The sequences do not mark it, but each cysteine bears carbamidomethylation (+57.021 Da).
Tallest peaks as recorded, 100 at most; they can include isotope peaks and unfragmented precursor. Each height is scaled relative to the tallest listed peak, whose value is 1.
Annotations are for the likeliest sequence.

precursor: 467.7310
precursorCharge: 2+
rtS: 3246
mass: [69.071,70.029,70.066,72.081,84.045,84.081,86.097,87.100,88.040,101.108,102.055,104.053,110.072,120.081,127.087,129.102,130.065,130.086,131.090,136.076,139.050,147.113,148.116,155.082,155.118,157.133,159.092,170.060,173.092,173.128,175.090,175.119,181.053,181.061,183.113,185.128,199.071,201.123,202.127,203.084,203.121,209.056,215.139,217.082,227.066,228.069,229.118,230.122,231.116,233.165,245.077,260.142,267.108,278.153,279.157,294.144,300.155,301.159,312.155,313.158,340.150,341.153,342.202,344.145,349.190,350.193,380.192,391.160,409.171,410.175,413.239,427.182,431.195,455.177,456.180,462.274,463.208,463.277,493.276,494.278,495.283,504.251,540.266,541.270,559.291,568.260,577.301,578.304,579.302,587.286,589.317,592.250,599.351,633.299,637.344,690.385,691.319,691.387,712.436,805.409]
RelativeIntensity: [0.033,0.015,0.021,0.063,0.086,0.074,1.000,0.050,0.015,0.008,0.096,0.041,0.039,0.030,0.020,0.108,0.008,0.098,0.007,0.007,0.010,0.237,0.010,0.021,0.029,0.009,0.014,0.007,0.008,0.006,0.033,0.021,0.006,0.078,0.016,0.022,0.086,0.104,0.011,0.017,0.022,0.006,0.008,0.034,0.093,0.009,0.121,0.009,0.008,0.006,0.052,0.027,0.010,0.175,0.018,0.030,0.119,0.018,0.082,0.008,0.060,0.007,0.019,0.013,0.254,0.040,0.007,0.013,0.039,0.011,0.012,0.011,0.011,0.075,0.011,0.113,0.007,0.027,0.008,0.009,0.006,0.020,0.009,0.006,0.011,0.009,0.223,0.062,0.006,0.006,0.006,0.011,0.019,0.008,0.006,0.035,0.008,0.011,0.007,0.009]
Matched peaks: 147.113 y1, 278.153 y2, 349.190 y3, 462.274 y4, 577.301 y5, 690.385 y6, 805.409 y7, 245.077 b2, 129.102 y1-18, 130.086 y1-17, 260.142 y2-18, 559.291 y5-18, 227.066 b2-18, 340.150 b3-18, 455.177 b4-18, 568.260 b5-18, 102.055 a1, 217.082 a2, 157.133 int IA-28, 175.090 int AM-28, 185.128 int IA, 201.123 int DI-28, 203.084 int AM, 229.118 int DI, 300.155 int DIA, 342.202 int IDI, 344.145 int DID, 413.239 int IDIA, 431.195 int DIAM, 84.045 imm(E-18), 84.081 imm(K-17), 86.097 imm(L/I), 88.040 imm(D), 101.108 imm(K), 104.053 imm(M), 87.100 imm(L/I) M+1, 131.090 y1-17 M+1, 148.116 y1 M+1, 202.127 int DI-28 M+1, 228.069 b2-18 M+1, 230.122 int DI M+1, 279.157 y2 M+1, 301.159 int DIA M+1, 341.153 b3-18 M+1, 350.193 y3 M+1, 456.180 b4-18 M+1, 463.277 y4 M+1, 578.304 y5 M+1, 691.387 y6 M+1
Best match: EDIDIAMK
Estimated confidence: firm, 99%
Close rivals: none in contention
Chemical formula: C39H67N9O15S | Calculated mass: 933.4477 Da | Precursor mass error: -0.3 ppm | Bond coverage: 7 of 7 | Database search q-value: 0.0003 | Protein: Hydroxyacyl-coenzyme A dehydrogenase, mitochondrial (hadh, A0A8C4ENF5) | Position in protein: 237-244 | Species: Dicentrarchus labrax | Measured neutral mass: 933.447 Da

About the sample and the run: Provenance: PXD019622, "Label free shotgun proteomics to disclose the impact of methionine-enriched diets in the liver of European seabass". The sample derives from Dicentrarchus labrax. Sample details: material: liver; time: 85 days of feeding. The protease here was trypsin. Instrument used: Q Exactive.